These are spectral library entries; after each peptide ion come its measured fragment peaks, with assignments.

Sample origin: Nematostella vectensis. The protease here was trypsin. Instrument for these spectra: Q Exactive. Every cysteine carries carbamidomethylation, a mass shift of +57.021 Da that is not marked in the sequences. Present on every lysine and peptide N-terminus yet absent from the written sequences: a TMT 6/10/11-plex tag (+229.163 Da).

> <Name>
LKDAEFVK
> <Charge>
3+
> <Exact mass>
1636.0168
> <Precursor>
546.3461
m/z|Int.|assignment
815.5358|1.00|b_3
1478.8911|0.82|
230.1691|0.63|whole tag
376.2741|0.35|y_1
1015.6144|0.33|b_5
1162.6819|0.26|b_6
822.4883|0.24|y_5
1322.7609|0.19|
622.4098|0.17|y_3
1461.8706|0.15|
176.1588|0.14|
1320.7672|0.14|
475.3420|0.13|y_2
987.6202|0.13|a_5
1261.7494|0.13|b_7
1134.6874|0.13|a_6
1407.8542|0.13|
1294.7706|0.11|y_7
886.5724|0.10|b_4
120.0805|0.10|immonium F
743.5509|0.09|
657.4095|0.09|
751.4515|0.09|y_4
343.2526|0.08|b_1
158.1354|0.08|
188.1587|0.08|
700.5093|0.07|b_2
1279.7610|0.07|
110.0711|0.07|
407.7702|0.06|
218.1490|0.06|
248.1794|0.06|
315.2579|0.06|a_1
175.1182|0.05|
937.5140|0.05|y_6
739.4475|0.05|
1619.0057|0.04|
718.5190|0.04|
1250.7273|0.04|
672.5141|0.04|a_2
1233.7559|0.03|a_7
1136.6455|0.03|
857.4883|0.03|
543.3805|0.03|
730.9421|0.03|
1633.9725|0.03|
1103.6250|0.03|
933.4971|0.03|
1507.8861|0.03|
1449.8640|0.03|
136.0758|0.03|
317.2163|0.02|
1303.7424|0.02|
1004.5582|0.02|
507.8095|0.02|
155.1172|0.02|
229.1650|0.02|
733.4409|0.02|y_4-H2O
1249.7303|0.02|
100.1031|0.02|
375.2704|0.02|
101.1001|0.02|
581.3474|0.02|
359.2709|0.02|
330.2695|0.02|
433.2963|0.02|
542.3833|0.02|
201.1223|0.02|
518.3350|0.01|
313.2422|0.01|
757.4837|0.01|
977.5596|0.01|
133.0423|0.01|
664.3610|0.01|
728.4473|0.01|
703.9296|0.01|
829.4937|0.01|
429.7931|0.01|
865.4711|0.01|
199.1072|0.01|
432.2480|0.01|
567.3499|0.01|
318.1217|0.01|
586.3732|0.01|
185.0701|0.01|
473.2902|0.01|int. KD
102.0549|0.01|immonium E
158.0916|0.01|
112.0867|0.01|
175.1556|0.01|
156.0760|0.01|
$$$$
Estimated confidence: 99%

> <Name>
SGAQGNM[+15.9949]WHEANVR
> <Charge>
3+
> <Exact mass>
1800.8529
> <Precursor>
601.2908
m/z|Int.|assignment
725.3646|1.00|y_6
110.0710|0.76|immonium H
159.0908|0.60|immonium W
588.3066|0.60|y_5
744.3793|0.45|b_6
459.2649|0.41|y_4
175.1180|0.34|y_1
827.4167|0.31|b_7-CH4SO
573.3162|0.30|b_4
445.2584|0.30|b_3
630.3369|0.28|b_5
230.1689|0.24|whole tag
911.4431|0.22|y_7
1737.8518|0.21|
504.3316|0.18|
1720.8292|0.16|
891.4144|0.16|b_7
1643.8356|0.13|
1201.8037|0.13|
716.3837|0.11|a_6
968.4722|0.11|
101.0708|0.10|immonium Q
994.4796|0.09|y_8-CH4SO
462.2850|0.09|
894.4162|0.09|y_7-NH3
374.2214|0.08|b_2
172.0708|0.08|int. GN
699.3574|0.08|
267.1073|0.08|int. HE
985.5004|0.08|
158.0915|0.07|y_1-NH3
376.2734|0.07|
1013.4949|0.07|b_8-CH4SO
799.4202|0.07|
317.2004|0.06|b_1
417.2639|0.06|a_3
388.2278|0.06|y_3
1591.7629|0.06|
547.3648|0.05|
708.3371|0.05|y_6-NH3
570.2953|0.05|y_5-H2O
647.3652|0.05|
257.1593|0.05|y_2-NH3
283.1019|0.05|
133.0423|0.05|
112.0866|0.05|immonium R-NH3
1150.5519|0.05|b_9-CH4SO
545.3208|0.04|a_4
324.1441|0.04|int. WH
1165.5420|0.04|y_10-CH4SO
1279.5955|0.04|b_10-CH4SO
689.3440|0.04|
239.1127|0.04|int. HE-CO
117.0569|0.04|
116.0701|0.04|
1270.7069|0.04|
186.0863|0.04|int. QG
551.2551|0.03|
573.9513|0.03|
371.2013|0.03|y_3-NH3
1464.6731|0.03|b_12-CH4SO
1122.5582|0.03|
1070.4817|0.03|
1105.5294|0.03|
1626.8141|0.03|
617.4135|0.03|
659.3882|0.03|
315.1284|0.03|int. EAN
169.0600|0.03|
873.4031|0.03|b_7-H2O
297.1172|0.03|int. EAN-H2O
132.0801|0.03|
452.1863|0.03|int. HEAN
1350.6299|0.03|b_11-CH4SO
289.2057|0.03|a_1
613.3090|0.02|b_5-NH3
707.3492|0.02|y_6-H2O
1666.8168|0.02|
249.0969|0.02|int. HE-H2O
338.1435|0.02|int. HEA
447.3113|0.02|
513.2742|0.02|
238.0808|0.02|
1572.8068|0.02|
248.1791|0.02|
175.1553|0.02|
1326.5941|0.02|
1077.4906|0.02|b_8
188.1589|0.02|
645.3356|0.02|
115.0863|0.02|
198.0862|0.02|
1198.5385|0.02|
809.4066|0.02|
242.1273|0.02|
1141.5248|0.02|
1074.4674|0.02|
1343.5922|0.02|b_10
186.1227|0.02|
1049.4994|0.02|a_8
$$$$
Estimated confidence: 99%

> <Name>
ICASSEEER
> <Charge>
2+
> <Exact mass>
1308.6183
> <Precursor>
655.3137
m/z|Int.|assignment
1152.4918|1.00|
623.3300|0.88|
230.1694|0.76|whole tag
175.1188|0.75|y_1
304.1603|0.53|y_2
967.3737|0.33|y_8
1006.4675|0.29|b_7
1151.4955|0.29|
877.4254|0.26|b_6
343.2529|0.24|b_1
315.2581|0.22|a_1
102.0543|0.17|immonium E
158.0918|0.15|y_1-NH3
433.2025|0.14|y_3
748.3831|0.14|b_5
1080.4595|0.13|
1291.6079|0.13|
1135.5110|0.13|b_8
661.3509|0.12|b_4
1134.4735|0.12|
1088.5216|0.11|
248.1798|0.11|
807.3450|0.10|y_7
176.1589|0.10|
574.3199|0.10|b_3
503.2834|0.10|b_2
112.0861|0.10|immonium R-NH3
637.3863|0.09|
188.1590|0.08|
775.3832|0.08|
849.4311|0.08|a_6
978.4705|0.08|a_7
116.0697|0.07|
269.1233|0.07|
464.3029|0.07|
730.3712|0.06|b_5-H2O
859.4131|0.06|b_6-H2O
736.3097|0.06|y_6
1107.5139|0.05|a_8
1087.5297|0.05|
115.0863|0.04|
601.3174|0.04|
259.0914|0.04|int. EE
876.4352|0.04|
110.0711|0.04|
376.2747|0.04|
546.3260|0.04|a_3
649.2745|0.04|y_5
136.0751|0.04|
241.0807|0.04|int. EE-H2O
398.1655|0.04|
365.6898|0.04|
559.3989|0.04|
475.2875|0.04|a_2
286.1498|0.04|y_2-H2O
640.3077|0.03|
346.1541|0.03|
720.3873|0.03|a_5
633.3564|0.03|a_4
133.0418|0.03|immonium C(cam)
416.2307|0.03|
883.4770|0.03|
391.1952|0.03|
784.4125|0.03|
643.3403|0.03|b_4-H2O
158.1348|0.03|
586.2932|0.03|
287.1894|0.02|
380.1541|0.02|
593.3444|0.02|
634.3013|0.02|
528.3300|0.02|
231.0956|0.02|int. EE-CO
1061.4851|0.02|
554.2736|0.02|
199.0692|0.02|int. SE-H2O
542.3178|0.02|
562.2441|0.02|y_4
507.3162|0.02|
950.3474|0.02|y_8-NH3
217.0799|0.02|int. SE
157.1070|0.02|y_1-H2O
303.1751|0.02|
614.3234|0.02|
215.1121|0.02|
430.2849|0.02|
154.0595|0.02|
226.1165|0.02|
783.4326|0.02|
229.1649|0.02|
412.2731|0.02|
416.1744|0.02|y_3-NH3
1133.4871|0.02|
1122.4803|0.02|
546.9810|0.02|
884.3990|0.02|
331.2156|0.02|
246.1634|0.02|
609.8088|0.02|
232.0733|0.02|int. CA
$$$$
Estimated confidence: 99%

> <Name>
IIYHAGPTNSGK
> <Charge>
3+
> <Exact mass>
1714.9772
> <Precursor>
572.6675
m/z|Int.|assignment
110.0714|1.00|immonium H
619.4000|0.70|b_3
756.4588|0.45|b_4
230.1696|0.31|whole tag
456.3373|0.30|b_2
433.2963|0.23|y_2
634.3711|0.23|y_4
884.5177|0.22|b_6
520.3282|0.21|y_3
728.4635|0.17|a_4
827.4956|0.17|b_5
889.4919|0.16|y_7
832.4709|0.16|y_6
343.2534|0.15|b_1
735.4183|0.13|y_5
376.2747|0.10|y_1
248.1802|0.08|
315.2586|0.07|a_1
171.1125|0.07|int. PT-CO
591.4048|0.07|a_3
136.0754|0.06|immonium Y
155.0813|0.05|int. GP
960.5280|0.05|y_8
1556.9440|0.04|
176.1592|0.04|
551.6777|0.04|
1391.7628|0.04|
199.1074|0.04|int. PT
617.3431|0.04|y_4-NH3
175.1185|0.04|
256.1284|0.03|int. GPT
301.2435|0.03|
618.3956|0.03|
181.0970|0.03|int. PT-H2O
188.1592|0.03|
428.3430|0.03|a_2
1558.8406|0.03|
532.8055|0.02|b_8-H2O++
1697.9645|0.02|
745.4006|0.02|
356.7378|0.02|
359.2083|0.02|y_5-H2O++
209.1027|0.02|int. HA
408.2661|0.02|
491.2884|0.02|b_7++
238.1181|0.02|int. GPT-H2O
1059.6853|0.02|
871.4808|0.02|y_7-H2O
427.7315|0.02|
717.4064|0.02|y_5-H2O
158.1336|0.02|
120.0807|0.02|
551.2979|0.02|
181.1079|0.02|int. HA-CO
445.2508|0.02|y_7++
1540.8347|0.02|
378.2321|0.02|
728.3794|0.02|
116.0706|0.02|
309.1549|0.02|
408.2269|0.02|y_6-NH3++
102.0914|0.01|
433.7581|0.01|b_6-H2O++
266.1244|0.01|int. HAG
102.0551|0.01|
309.1755|0.01|y_4-NH3++
313.1497|0.01|int. PTN
502.3196|0.01|y_3-H2O
400.2551|0.01|
436.7379|0.01|y_7-NH3++
799.4993|0.01|a_5
295.1392|0.01|int. PTN-H2O
691.3921|0.01|
301.1288|0.01|int. YH
228.1330|0.01|
386.2702|0.01|
815.4377|0.01|y_6-NH3
115.0866|0.01|
1196.6652|0.01|b_9
473.3648|0.01|
636.4258|0.01|
645.3358|0.01|
$$$$
Estimated confidence: 99%

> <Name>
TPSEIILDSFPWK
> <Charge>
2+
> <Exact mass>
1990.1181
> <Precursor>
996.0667
m/z|Int.|assignment
659.4059|1.00|y_3
230.1696|0.88|whole tag
331.2169|0.61|b_1
376.2748|0.50|y_1
893.5057|0.39|y_5
303.2220|0.32|a_1
644.3438|0.29|b_4
1098.6224|0.28|b_8
1513.8470|0.28|
176.1592|0.26|
870.5111|0.22|b_6
1660.9078|0.17|y_12
806.4748|0.17|y_4
1833.9888|0.17|
1008.5334|0.16|y_6
1121.6173|0.16|y_7
287.1908|0.16|
427.2177|0.14|int. PSEI
1185.6537|0.13|b_9
1234.7013|0.11|y_8
1314.7126|0.11|b_10-H2O
314.1336|0.10|int. PSE
983.5961|0.10|b_7
1973.1119|0.09|
562.3534|0.08|y_2
188.1591|0.08|
1332.7209|0.07|b_10
120.0807|0.06|immonium F
616.3493|0.06|a_4
1347.7859|0.06|y_9
1947.0945|0.06|
540.3022|0.06|int. PSEII
1304.7290|0.06|a_10
1167.6425|0.06|b_9-H2O
1926.9509|0.06|
502.2778|0.05|
1832.9976|0.05|
110.0713|0.05|
296.1230|0.05|int. PSE-H2O
729.4326|0.05|
1054.6047|0.04|
515.3011|0.04|b_3
399.2228|0.04|
1549.9536|0.04|
842.4483|0.04|
600.3262|0.03|
259.1963|0.03|
1815.9725|0.03|
158.1355|0.03|
768.4114|0.03|
435.7601|0.03|
202.1073|0.03|
653.3875|0.03|int. PSEIIL
842.5231|0.03|
1125.6414|0.03|
185.0915|0.03|int. PS
284.1387|0.03|int. PW
713.4093|0.03|
955.5285|0.03|
229.1662|0.03|
626.3351|0.02|b_4-H2O
658.4039|0.02|
1761.9530|0.02|
248.1804|0.02|
256.1429|0.02|int. PW-CO
937.5051|0.02|
866.4669|0.02|
501.2803|0.02|
219.1469|0.02|
175.1184|0.02|
273.2118|0.02|
100.1033|0.02|
313.2426|0.02|
1615.8356|0.02|
1286.7157|0.02|
572.3370|0.02|
301.2062|0.02|
735.4290|0.02|
1563.8574|0.02|y_11
855.4442|0.02|
1642.9027|0.02|y_12-H2O
641.3964|0.02|y_3-H2O
359.2487|0.02|y_1-NH3
123.1167|0.02|
1503.7864|0.02|
512.3073|0.02|
1157.6587|0.02|a_9
375.2721|0.02|
451.1820|0.02|
175.1559|0.02|
330.2144|0.02|
1256.6782|0.02|
736.3752|0.01|
1149.6489|0.01|
1080.6080|0.01|b_8-H2O
343.2538|0.01|
227.1750|0.01|int. II
622.3404|0.01|
136.0754|0.01|
287.2270|0.01|
$$$$
Estimated confidence: 99%

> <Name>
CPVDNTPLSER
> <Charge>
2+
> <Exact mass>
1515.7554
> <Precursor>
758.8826
m/z|Int.|assignment
1127.5626|1.00|y_10
390.1989|0.91|b_1
230.1690|0.74|whole tag
362.2040|0.73|a_1
1359.6249|0.70|
816.4167|0.64|y_7
175.1180|0.55|y_1
701.3446|0.43|b_4
916.4346|0.23|b_6
1358.6271|0.21|
176.1586|0.21|
601.3275|0.18|y_5
1287.5959|0.17|
736.8675|0.16|
815.3873|0.15|b_5
272.1702|0.13|
931.4414|0.12|y_8
584.3000|0.11|y_5-NH3
140.0465|0.11|
188.1586|0.11|
586.3184|0.10|b_3
374.1654|0.10|y_3-NH3
158.0916|0.09|y_1-NH3
1341.6097|0.09|
110.0710|0.08|
1498.7433|0.08|
449.7163|0.08|
458.7217|0.08|
112.0866|0.07|immonium R-NH3
888.4408|0.07|a_6
1126.5702|0.06|b_8
772.3907|0.06|
558.3239|0.06|a_3
1315.6050|0.06|
183.1483|0.06|int. PL-CO
702.3740|0.06|y_6
217.0806|0.06|int. SE
1083.5411|0.06|
872.4080|0.05|
898.4216|0.05|b_6-H2O
1109.5518|0.05|b_8-NH3
298.1745|0.05|int. PLS
799.3926|0.05|y_7-NH3
1030.5077|0.05|y_9
169.1325|0.04|int. PV-CO
356.1546|0.04|
1098.5715|0.04|a_8
541.2957|0.04|
211.1429|0.04|int. PL
116.0702|0.04|
312.1533|0.04|int. PVD
1213.5958|0.04|b_9
487.2517|0.04|b_2
168.0646|0.04|
527.2451|0.03|int. PVDNT
102.0547|0.03|immonium E
304.1599|0.03|y_2
484.7361|0.03|
409.2061|0.03|
914.4100|0.03|y_8-NH3
247.1953|0.03|
432.2184|0.03|
158.1352|0.03|
266.0774|0.03|
115.0863|0.03|
157.1075|0.03|y_1-H2O
189.0861|0.03|int. SE-CO
376.2743|0.03|
175.1555|0.02|
269.1227|0.02|
136.0752|0.02|
230.0762|0.02|int. DN
685.3441|0.02|y_6-NH3
138.0544|0.02|
287.1340|0.02|y_2-NH3
709.9119|0.02|
509.2334|0.02|
713.3741|0.02|
1245.6616|0.02|
273.2105|0.02|
658.3478|0.02|
226.1174|0.02|
133.0424|0.02|immonium C(cam)
293.6635|0.02|
352.2509|0.02|
369.2085|0.02|
171.0752|0.02|
1314.6295|0.02|
389.1960|0.02|
284.0875|0.02|
1127.6996|0.02|
435.7185|0.02|
338.1431|0.02|
1270.5641|0.02|
426.1960|0.02|int. PVDN
164.0460|0.02|
1195.5846|0.02|b_9-H2O
197.1275|0.02|int. PV
603.3448|0.02|
307.1035|0.02|
$$$$
Estimated confidence: 99%